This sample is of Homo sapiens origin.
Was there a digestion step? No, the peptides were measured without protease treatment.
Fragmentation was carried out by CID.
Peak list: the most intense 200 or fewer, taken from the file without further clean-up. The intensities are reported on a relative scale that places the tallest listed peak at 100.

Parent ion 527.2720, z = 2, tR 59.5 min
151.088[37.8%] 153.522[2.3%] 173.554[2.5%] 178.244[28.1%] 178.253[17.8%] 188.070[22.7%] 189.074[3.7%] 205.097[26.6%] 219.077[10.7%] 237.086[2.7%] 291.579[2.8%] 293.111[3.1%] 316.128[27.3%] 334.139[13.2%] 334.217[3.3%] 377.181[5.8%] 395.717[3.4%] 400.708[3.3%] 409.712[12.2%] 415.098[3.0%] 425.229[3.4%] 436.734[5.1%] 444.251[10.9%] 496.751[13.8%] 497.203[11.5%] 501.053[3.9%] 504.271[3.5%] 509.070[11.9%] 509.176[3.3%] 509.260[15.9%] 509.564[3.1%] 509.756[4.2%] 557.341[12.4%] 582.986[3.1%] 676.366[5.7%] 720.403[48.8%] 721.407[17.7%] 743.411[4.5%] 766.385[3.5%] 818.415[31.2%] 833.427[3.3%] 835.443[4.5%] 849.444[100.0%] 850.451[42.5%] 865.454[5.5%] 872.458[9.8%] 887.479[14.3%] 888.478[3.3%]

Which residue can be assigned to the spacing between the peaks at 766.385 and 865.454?
The match is valine (V): gap 99.069, residue mass 99.068.

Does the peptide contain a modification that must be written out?
The answer is no.

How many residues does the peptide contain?
Peptide length = 8 residues.

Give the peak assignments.
205.097 (y1+) | 293.111 (YE internal) | 316.128 (y2-H2O+) | 334.139 (y2+) | 425.229 (b7++) | 444.251 (b4+) | 497.203 (y3+) | 557.341 (b5+) | 720.403 (b6+) | 721.407 (b6+ isotope) | 766.385 (y5+) | 849.444 (b7+) | 850.451 (b7+ isotope) | 865.454 (y6+)

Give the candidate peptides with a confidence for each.
STVRLYEW (confident)

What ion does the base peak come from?
m/z 849.444: b7+, the first 7 residues (STVRLYE), charge 1+.

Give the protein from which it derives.
DNA damage-binding protein 1 (DDB1, Q16531), residues 886 to 893.

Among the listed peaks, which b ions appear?
b4, b5, b6 and b7.

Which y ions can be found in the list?
y1, y2, y3, y5 and y6.